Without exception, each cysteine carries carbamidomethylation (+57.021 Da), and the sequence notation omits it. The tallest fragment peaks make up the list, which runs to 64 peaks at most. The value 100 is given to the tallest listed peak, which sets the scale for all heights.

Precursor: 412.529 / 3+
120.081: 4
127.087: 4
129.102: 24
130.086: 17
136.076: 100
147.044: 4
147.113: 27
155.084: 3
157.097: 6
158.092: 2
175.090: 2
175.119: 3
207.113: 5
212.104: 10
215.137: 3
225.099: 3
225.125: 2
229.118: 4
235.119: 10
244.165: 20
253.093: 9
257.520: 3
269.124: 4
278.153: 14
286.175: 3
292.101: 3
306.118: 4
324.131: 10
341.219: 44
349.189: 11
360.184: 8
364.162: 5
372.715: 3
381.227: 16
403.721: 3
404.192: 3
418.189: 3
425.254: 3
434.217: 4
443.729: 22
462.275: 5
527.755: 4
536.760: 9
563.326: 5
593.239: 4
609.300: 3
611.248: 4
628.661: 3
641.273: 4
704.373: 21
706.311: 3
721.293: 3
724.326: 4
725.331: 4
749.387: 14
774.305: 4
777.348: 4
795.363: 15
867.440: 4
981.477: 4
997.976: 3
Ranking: {"YADHGETLAMK": "near certain, 99%"}
Modified residues: none; Chemical formula: C53H82N14O18S; Intensity explained: 52%; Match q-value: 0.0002; Residues the ladder does not order: A2-D3, G5-E6
Annotation: 129.102 is y1-18 | 130.086 is y1-17 | 136.076 is Y immonium | 147.113 is y1 | 207.113 is a2 | 215.137 is internal TL | 225.099 is internal DH-28 | 253.093 is internal DH | 278.153 is y2 | 286.175 is internal TLA | 324.131 is internal ADH | 349.189 is y3 | 443.729 is y8^2+ | 462.275 is y4 | 527.755 is y10-18^2+ | 536.760 is y10^2+ | 563.326 is y5 | 749.387 is y7 | 774.305 is b7

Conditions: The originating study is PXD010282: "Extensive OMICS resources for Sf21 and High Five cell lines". The study's record names Spodoptera frugiperda and Trichoplusia ni. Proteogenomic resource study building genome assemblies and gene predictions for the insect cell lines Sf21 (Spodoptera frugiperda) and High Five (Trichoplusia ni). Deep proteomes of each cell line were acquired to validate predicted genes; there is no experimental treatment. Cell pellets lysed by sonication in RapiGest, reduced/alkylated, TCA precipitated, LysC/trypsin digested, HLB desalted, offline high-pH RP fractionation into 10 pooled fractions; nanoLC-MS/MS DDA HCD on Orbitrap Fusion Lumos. Sample details: strain: High Five; material: cells; extract: tryptic peptides, high pH reversed-phase prefractionated; method: MaxQuant Andromeda peak list, HCD FTMS. The enzyme used for digestion was trypsin. The software merged each recognised isotope cluster into one peak at charge 1.